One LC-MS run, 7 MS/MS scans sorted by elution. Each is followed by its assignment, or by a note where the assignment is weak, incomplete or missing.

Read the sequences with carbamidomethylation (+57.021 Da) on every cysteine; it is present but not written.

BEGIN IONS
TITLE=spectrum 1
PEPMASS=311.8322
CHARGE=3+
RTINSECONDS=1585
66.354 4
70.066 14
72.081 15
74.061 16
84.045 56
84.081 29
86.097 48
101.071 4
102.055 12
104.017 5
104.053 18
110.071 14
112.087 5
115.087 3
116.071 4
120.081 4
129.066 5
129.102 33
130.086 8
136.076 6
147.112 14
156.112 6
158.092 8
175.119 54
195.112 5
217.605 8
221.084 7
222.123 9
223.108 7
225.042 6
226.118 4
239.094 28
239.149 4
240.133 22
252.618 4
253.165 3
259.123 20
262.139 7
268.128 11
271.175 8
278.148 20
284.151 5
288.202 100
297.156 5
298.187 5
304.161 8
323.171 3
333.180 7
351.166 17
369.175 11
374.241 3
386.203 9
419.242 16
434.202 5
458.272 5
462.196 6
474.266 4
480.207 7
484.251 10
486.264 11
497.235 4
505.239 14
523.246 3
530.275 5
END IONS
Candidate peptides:
  GTVMGAELR | 0.10
  GTVMGAEIR | 0.10
  QALM[Oxidation]DAIR | 0.05
  another sequence or form | 0.75
Observed mass: 932.475 Da
Interpreted peaks for the first candidate: imm(V) at 72.081, imm(T) at 74.061, imm(E-H2O) at 84.045, imm(L/I) at 86.097, imm(E) at 102.055, imm(M) at 104.053, imm(R-NH3) at 112.087, y1-NH3 at 158.092, y1 at 175.119, y6(3+) at 226.118, b3-H2O at 240.133, y2-NH3 at 271.175, y2 at 288.202

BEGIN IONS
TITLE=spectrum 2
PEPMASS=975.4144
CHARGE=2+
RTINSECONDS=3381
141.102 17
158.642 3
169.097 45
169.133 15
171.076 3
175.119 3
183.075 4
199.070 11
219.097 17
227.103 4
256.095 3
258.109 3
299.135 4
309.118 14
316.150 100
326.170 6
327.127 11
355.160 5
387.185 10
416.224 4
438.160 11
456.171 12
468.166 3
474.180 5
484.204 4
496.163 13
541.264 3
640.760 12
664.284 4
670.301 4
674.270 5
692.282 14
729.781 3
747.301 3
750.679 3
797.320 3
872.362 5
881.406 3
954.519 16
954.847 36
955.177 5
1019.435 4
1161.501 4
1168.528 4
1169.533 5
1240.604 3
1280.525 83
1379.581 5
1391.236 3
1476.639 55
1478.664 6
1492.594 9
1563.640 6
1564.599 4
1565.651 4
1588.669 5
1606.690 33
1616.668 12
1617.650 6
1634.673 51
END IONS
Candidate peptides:
  EAGSEPVPEQESTEAAPAE and a sodium ion in place of a proton (+21.982 Da), position not fixed by the fragments | 0.90
Observed mass: 1948.814 Da
Interpreted peaks: int. AP-CO at 141.102, int. AP at 169.097, b2-H2O at 183.075, y2 at 219.097, int. EP at 227.103, b3 at 258.109, y3 at 316.150, int. EPV at 326.170, b4-H2O at 327.127, int. PEQ at 355.160, y4 at 387.185, b5-H2O at 456.171, b5 at 474.180, int. PEQE at 484.204, b7 at 670.301, y7-H2O at 692.282, y8 at 797.320, y12 at 1280.525, y13 at 1379.581, y14 at 1476.639, b14 at 1492.594, b15 at 1563.640, y15-NH3 at 1588.669, b16-H2O at 1616.668, b16-NH3 at 1617.650, b16 at 1634.673

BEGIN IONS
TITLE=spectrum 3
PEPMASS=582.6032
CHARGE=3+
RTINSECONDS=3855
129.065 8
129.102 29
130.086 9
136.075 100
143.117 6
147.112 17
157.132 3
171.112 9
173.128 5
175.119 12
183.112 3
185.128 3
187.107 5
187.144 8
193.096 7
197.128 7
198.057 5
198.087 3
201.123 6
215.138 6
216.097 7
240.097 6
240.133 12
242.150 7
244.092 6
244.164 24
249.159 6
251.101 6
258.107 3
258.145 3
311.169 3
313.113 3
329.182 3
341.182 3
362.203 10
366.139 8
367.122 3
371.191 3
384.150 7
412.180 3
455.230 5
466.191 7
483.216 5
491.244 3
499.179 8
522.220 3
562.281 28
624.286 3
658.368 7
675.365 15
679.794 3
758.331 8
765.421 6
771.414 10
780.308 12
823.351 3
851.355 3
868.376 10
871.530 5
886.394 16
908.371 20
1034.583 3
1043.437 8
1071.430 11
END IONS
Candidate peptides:
  AGLEQGSDAGYLAESQK + a sodium ion in place of a proton (+21.982 Da) (site open) | 0.90
Observed mass: 1744.788 Da
Interpreted peaks: b2 at 129.065, y1-H2O at 129.102, y1-NH3 at 130.086, imm(Y) at 136.075, int. GL-CO at 143.117, y1 at 147.112, int. LA-CO at 157.132, int. GL at 171.112, int. LA at 185.128, int. SQ-H2O at 198.087, int. SQ at 216.097, int. EQ-H2O at 240.097, b3 at 242.150, int. EQ at 258.107, y2-NH3 at 258.145, y6-H2O(2+) at 329.182, y3 at 362.203, b4 at 371.191, y4 at 491.244, y5 at 562.281, y12(2+) at 624.286, y6 at 675.365, y13-NH3(2+) at 679.794, b8 at 780.308, a9 at 823.351, b9 at 851.355, b10 at 908.371, a11 at 1043.437, b11 at 1071.430

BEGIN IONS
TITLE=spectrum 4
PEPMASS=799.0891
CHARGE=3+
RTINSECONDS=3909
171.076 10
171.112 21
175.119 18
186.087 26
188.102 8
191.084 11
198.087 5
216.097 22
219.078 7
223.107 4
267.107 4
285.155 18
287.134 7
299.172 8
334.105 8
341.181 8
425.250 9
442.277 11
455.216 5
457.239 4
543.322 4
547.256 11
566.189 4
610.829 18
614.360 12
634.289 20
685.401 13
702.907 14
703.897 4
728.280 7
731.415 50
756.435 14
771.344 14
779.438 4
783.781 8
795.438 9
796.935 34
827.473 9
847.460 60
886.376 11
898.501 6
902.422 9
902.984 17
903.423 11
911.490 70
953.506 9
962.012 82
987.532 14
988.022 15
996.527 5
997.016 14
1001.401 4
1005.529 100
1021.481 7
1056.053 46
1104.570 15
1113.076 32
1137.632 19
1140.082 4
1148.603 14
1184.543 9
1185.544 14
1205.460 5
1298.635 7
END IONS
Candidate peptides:
  VANTSTQTMGPR[Methyl]PAAAAAAATPAVR | 0.85
  another sequence or form | 0.15
Theoretical neutral mass: 2394.2438 Da | Observed mass: 2394.245 Da
Interpreted peaks: b2 at 171.112, y1 at 175.119, int. AN at 186.087, int. NT-CO at 188.102, int. NT-H2O at 198.087, int. NT at 216.097, b3 at 285.155, int. ANT at 287.134, y6-NH3(2+) at 299.172, int. AATP at 341.181, y4-NH3 at 425.250, y4 at 442.277, y5 at 543.322, y6 at 614.360, y7 at 685.401, y15(2+) at 702.907, y16(2+) at 731.415, y8 at 756.435, y17(2+) at 796.935, y9 at 827.473, y18(2+) at 847.460, y10 at 898.501, y19-NH3(2+) at 902.984, y19(2+) at 911.490, y20-NH3(2+) at 953.506, y20(2+) at 962.012, y21-H2O(2+) at 996.527, y21-NH3(2+) at 997.016, y21(2+) at 1005.529, y22(2+) at 1056.053, y23-NH3(2+) at 1104.570, y23(2+) at 1113.076, y13 at 1137.632, y24-NH3(2+) at 1140.082, y24(2+) at 1148.603

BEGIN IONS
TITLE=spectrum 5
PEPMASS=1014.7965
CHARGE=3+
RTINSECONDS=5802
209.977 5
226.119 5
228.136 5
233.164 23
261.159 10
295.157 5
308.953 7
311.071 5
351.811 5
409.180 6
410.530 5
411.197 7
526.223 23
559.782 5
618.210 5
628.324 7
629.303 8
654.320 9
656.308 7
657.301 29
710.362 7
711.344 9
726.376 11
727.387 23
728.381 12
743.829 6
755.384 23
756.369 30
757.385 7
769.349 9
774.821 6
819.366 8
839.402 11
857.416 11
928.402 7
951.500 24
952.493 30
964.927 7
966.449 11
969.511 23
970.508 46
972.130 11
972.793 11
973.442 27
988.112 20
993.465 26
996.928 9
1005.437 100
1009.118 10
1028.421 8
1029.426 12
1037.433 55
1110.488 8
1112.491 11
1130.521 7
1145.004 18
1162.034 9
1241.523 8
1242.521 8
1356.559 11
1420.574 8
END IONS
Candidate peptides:
  FLSNGHVTIPGQQDKDMFQETMEAM[Dioxidation]R | 0.20
  FLSNGHVTIPGQQDKDM[Dioxidation]FQETMEAMR | 0.10
  FLSNGHVTIPGQQDKDMFQETM[Dioxidation]EAMR | 0.05
  another sequence or form | 0.65
Observed mass: 3041.368 Da
Interpreted peaks for the first candidate: a2 at 233.164, b2 at 261.159, y3 at 409.180, int. PGQQ at 411.197, int. PGQQD at 526.223, int. PGQQDK at 654.320, b6 at 656.308, a7 at 727.387, b7 at 755.384, y12(2+) at 774.821, b8-NH3 at 839.402, b9-H2O at 951.500, b9-NH3 at 952.493, b9 at 969.511, parent-NH3(3+) at 1009.118, y17-H2O(2+) at 1028.421, y17(2+) at 1037.433, y11 at 1420.574

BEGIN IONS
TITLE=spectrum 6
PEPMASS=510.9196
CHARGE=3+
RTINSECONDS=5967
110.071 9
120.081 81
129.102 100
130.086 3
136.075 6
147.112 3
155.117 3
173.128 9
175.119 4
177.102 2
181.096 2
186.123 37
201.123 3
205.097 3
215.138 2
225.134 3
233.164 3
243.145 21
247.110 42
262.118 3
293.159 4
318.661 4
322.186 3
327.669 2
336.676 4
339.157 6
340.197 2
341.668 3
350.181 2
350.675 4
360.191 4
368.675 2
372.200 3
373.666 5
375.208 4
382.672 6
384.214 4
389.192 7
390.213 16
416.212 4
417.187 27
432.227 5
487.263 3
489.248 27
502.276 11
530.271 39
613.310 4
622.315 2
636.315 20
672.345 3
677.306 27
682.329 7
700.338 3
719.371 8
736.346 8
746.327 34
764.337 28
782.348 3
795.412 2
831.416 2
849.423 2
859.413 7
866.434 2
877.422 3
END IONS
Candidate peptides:
  EPAHLM[Oxidation]SLFGGKPM | 0.90
Theoretical neutral mass: 1529.7371 Da | Observed mass: 1529.737 Da
Interpreted peaks: imm(H) at 110.071, imm(F) at 120.081, int. SL-CO at 173.128, int. FG-CO at 177.102, int. GK at 186.123, int. SL at 201.123, int. FG at 205.097, int. GGK at 243.145, y2 at 247.110, int. FGG at 262.118, y6(2+) at 318.661, int. AHL at 322.186, b6-H2O(2+) at 339.157, int. GGKP at 340.197, y3 at 375.208, b7-H2O(2+) at 382.672, int. FGGK at 390.213, b4-H2O at 417.187, y4 at 432.227, y5 at 489.248, b5-H2O at 530.271, y6 at 636.315, b6-H2O at 677.306, b7-H2O at 764.337, b7 at 782.348, b8-H2O at 877.422

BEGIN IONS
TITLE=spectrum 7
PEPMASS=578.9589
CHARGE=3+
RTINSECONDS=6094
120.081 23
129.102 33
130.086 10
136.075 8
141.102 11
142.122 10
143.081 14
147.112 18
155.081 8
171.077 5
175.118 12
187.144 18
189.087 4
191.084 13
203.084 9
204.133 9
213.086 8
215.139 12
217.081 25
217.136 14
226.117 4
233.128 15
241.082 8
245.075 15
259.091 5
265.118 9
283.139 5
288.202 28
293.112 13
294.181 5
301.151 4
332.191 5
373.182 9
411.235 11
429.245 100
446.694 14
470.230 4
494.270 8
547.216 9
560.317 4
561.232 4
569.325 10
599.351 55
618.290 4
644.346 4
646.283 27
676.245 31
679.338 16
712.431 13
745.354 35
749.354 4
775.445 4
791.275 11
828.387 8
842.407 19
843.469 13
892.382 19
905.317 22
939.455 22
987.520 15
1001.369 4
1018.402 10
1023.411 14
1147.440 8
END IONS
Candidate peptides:
  KDCE[Methyl]VVM[Oxidation]MIGLPGAGK | 0.70
  KD[Methyl]CEVVM[Oxidation]MIGLPGAGK | 0.20
Observed mass: 1733.855 Da
Interpreted peaks for the first candidate: y1-H2O at 129.102, y1-NH3 at 130.086, y1 at 147.112, y2 at 204.133, b2-H2O at 226.117, int. PGAG at 283.139, y4 at 332.191, b6(2+) at 373.182, y5 at 429.245, b7(2+) at 446.694, b4 at 547.216, y7 at 599.351, a5 at 618.290, b5 at 646.283, y8 at 712.431, b6 at 745.354, b7-CH4SO at 828.387, y9 at 843.469, b7 at 892.382, b8 at 1023.411

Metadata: The sample under study is from Mus musculus. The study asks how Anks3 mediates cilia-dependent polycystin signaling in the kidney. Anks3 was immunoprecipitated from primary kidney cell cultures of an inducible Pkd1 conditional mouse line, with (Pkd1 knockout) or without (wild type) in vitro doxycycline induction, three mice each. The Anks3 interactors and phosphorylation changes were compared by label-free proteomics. Sample details: strain: Pkd1 flox/flox; Pax8rtTA; TetOCre; material: primary kidney cell culture; extract: anti-Anks3 immunoprecipitate, 75 kDa gel band. Enzyme used for proteolysis: trypsin. Recorded on Q Exactive Plus.